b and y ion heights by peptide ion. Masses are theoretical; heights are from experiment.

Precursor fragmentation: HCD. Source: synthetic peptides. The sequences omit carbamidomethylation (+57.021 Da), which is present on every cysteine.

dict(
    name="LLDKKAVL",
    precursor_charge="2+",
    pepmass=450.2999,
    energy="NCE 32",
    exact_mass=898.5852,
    mz=[132.102,227.175,231.170,279.702,335.218,337.216,342.202,384.753,393.758,430.302,470.297,558.397,598.392,669.429,673.424,768.498,786.508],
    intensity=[33,34,16,3,3,14,10,15,65,30,2,29,10,26,100,24,42],
    assignment=["y1","b2","y2","y5^2","b6^2","y6^2","b3","b7^2","y7^2","y4","b4","y5","b5","b6","y6","b7","y7"]
)

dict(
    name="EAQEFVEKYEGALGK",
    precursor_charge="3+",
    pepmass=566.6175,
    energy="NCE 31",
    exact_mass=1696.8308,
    mz=[147.113,201.087,204.134,317.218,329.146,369.195,388.255,433.243,445.277,497.764,547.298,574.320,620.832,685.354,737.383,749.383,784.901,865.478,994.520,1093.589,1240.657],
    intensity=[15,7,45,22,6,4,5,37,49,33,76,33,100,74,64,26,15,26,33,7,5],
    assignment=["y1","b2","y2","y3","b3","y7^2","y4","y8^2","y5","y9^2","y10^2","y6","y11^2","y12^2","y7","y13^2","y14^2","y8","y9","y10","y11"]
)

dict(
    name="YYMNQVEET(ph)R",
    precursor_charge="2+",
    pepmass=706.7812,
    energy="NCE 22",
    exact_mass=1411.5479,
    mz=[327.134,458.174,485.176,543.718,572.217,614.218,625.250,700.276,713.287,799.344,841.345,955.388,1057.430,1086.429],
    intensity=[72,12,10,24,10,27,16,11,31,9,8,61,7,100],
    assignment=["b2","b3","y3","y8^2","b4","y4","y9^2","b5","y5","b6","y6","y7","b8","y8"]
)

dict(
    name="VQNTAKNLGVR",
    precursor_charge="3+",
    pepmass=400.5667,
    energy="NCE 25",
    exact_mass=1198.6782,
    mz=[175.119,228.134,274.187,331.209,342.177,343.719,379.238,429.761,443.225,444.293,486.783,514.262,550.812,558.336,642.357,686.431,756.400,757.468,858.516],
    intensity=[5,23,2,25,2,5,8,15,2,13,100,2,61,26,2,11,3,11,3],
    assignment=["y1","b2","y2","y3","b3","y6^2","y7^2","y8^2","b4","y4","y9^2","b5","y10^2","y5","b6","y6","b7","y7","y8"]
)

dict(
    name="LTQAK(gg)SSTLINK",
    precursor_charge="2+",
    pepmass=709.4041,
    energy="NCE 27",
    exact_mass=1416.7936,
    mz=[147.113,215.139,261.156,343.198,374.240,414.235,487.324,538.309,588.372,602.338,652.862,656.373,675.404,762.436,830.437,1004.573,1044.568,1075.611,1157.652,1203.669],
    intensity=[19,21,67,13,38,22,12,9,10,50,76,33,19,94,12,66,28,100,20,31],
    assignment=["y1","b2","y2","b3","y3","b4","y4","y9^2","y5","y10^2","y11^2","b5","y6","y7","b7","y8","b9","y9","b10","y10"]
)

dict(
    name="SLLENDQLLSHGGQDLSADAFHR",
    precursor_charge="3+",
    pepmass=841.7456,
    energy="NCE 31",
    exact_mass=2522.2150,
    mz=[175.119,201.123,312.178,314.207,358.677,402.193,443.250,458.735,459.246,530.283,557.293,580.278,637.300,645.310,705.829,716.347,749.345,800.378,803.379,804.387,805.887,862.429,913.463,916.464,926.458,983.972,1031.490,1032.995,1040.993,1105.515,1106.529,1159.549,1162.057,1216.571,1218.599,1273.592,1410.651,1497.683,1610.767],
    intensity=[25,100,10,23,2,3,8,2,10,49,3,3,5,17,24,26,28,3,48,19,24,19,3,26,19,20,15,9,49,51,24,5,38,12,2,36,10,20,5],
    assignment=["y1","b2","y2","b3","y6^2","y7^2","b4","y8^2","y3","y4","b5","y10^2","y12^2","y5","y13^2","y6","y14^2","b7","y7","b15^2","y15^2","y16^2","b8","y8","y17^2","y18^2","y9","b20^2","y19^2","y20^2","b21^2","y10","y21^2","y11","y22^2","y12","y13","y14","y15"]
)

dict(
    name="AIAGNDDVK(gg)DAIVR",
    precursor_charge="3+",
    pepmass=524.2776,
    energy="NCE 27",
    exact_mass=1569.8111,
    mz=[175.119,185.128,256.166,274.187,387.271,408.240,457.775,458.309,515.288,572.801,573.336,629.823,649.323,657.284,658.334,693.852,750.394,815.473,914.542,1029.569,1113.517,1144.596],
    intensity=[8,26,3,9,7,5,3,10,2,5,23,8,2,1,20,100,2,16,6,6,2,3],
    assignment=["y1","b2","b3","y2","y3","y6^2","y7^2","y4","y8^2","y9^2","y5","y10^2","b12^2","b7","y11^2","y12^2","y13^2","y6","y7","y8","b10","y9"]
)

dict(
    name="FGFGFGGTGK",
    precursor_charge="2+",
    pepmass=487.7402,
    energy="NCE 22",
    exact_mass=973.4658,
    mz=[147.113,204.134,205.097,305.182,352.166,362.203,385.695,409.187,414.206,419.225,556.255,566.293,623.315,770.383,827.405],
    intensity=[2,4,61,2,19,4,57,10,3,28,6,26,100,70,69],
    assignment=["y1","y2","b2","y3","b3","y4","y8^2","b4","y9^2","y5","b5","y6","y7","y8","y9"]
)

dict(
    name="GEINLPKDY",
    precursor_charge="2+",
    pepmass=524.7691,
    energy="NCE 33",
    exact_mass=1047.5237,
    mz=[182.081,187.071,297.108,300.155,414.198,425.203,431.737,522.256,527.282,635.340,749.383,862.467,867.457],
    intensity=[6,26,3,7,8,13,1,100,4,22,23,8,2],
    assignment=["y1","b2","y2","b3","b4","y3","y7^2","y4","b5","y5","y6","y7","b8"]
)

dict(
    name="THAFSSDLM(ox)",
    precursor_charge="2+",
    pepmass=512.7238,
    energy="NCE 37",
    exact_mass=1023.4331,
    mz=[166.053,239.114,279.137,310.151,430.201,457.219,544.251,631.283,746.310,859.394],
    intensity=[100,64,14,52,5,12,6,3,28,3],
    assignment=["y1","b2","y2","b3","b8^2","b4","b5","b6","b7","b8"]
)

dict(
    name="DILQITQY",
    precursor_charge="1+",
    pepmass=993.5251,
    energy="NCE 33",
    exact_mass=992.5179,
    mz=[229.118,310.140,342.202,411.187,470.261,524.271,583.345,652.330,684.393],
    intensity=[100,13,90,13,84,4,24,2,8],
    assignment=["b2","y2","b3","y3","b4","y4","b5","y5","b6"]
)

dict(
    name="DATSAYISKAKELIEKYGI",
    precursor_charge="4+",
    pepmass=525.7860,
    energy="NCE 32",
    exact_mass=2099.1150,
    mz=[132.102,187.071,189.123,288.119,352.187,361.708,460.270,469.235,480.282,497.964,504.753,546.819,552.319,575.998,582.337,605.008,609.324,638.691,646.385,689.901,722.408,746.443,827.974,835.492,863.493,907.009,964.535,1163.667],
    intensity=[23,89,10,13,16,8,10,12,27,9,4,11,37,33,16,64,64,71,19,100,33,82,61,18,49,15,10,5],
    assignment=["y1","b2","y2","b3","y3","y6^2","y12^3","b9^2","y4","y13^3","b10^2","y9^2","y14^3","y15^3","y10^2","y16^3","y5","y17^3","y11^2","y12^2","y6","y13^2","y14^2","y7","y15^2","y16^2","y8","y10"]
)

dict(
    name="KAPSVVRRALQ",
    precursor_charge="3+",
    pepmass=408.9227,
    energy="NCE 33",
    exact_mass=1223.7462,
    mz=[147.076,200.139,421.272,464.788,487.299,513.314,548.833],
    intensity=[8,4,1,6,1,100,68],
    assignment=["y1","b2","y7^2","y8^2","y4","y9^2","y10^2"]
)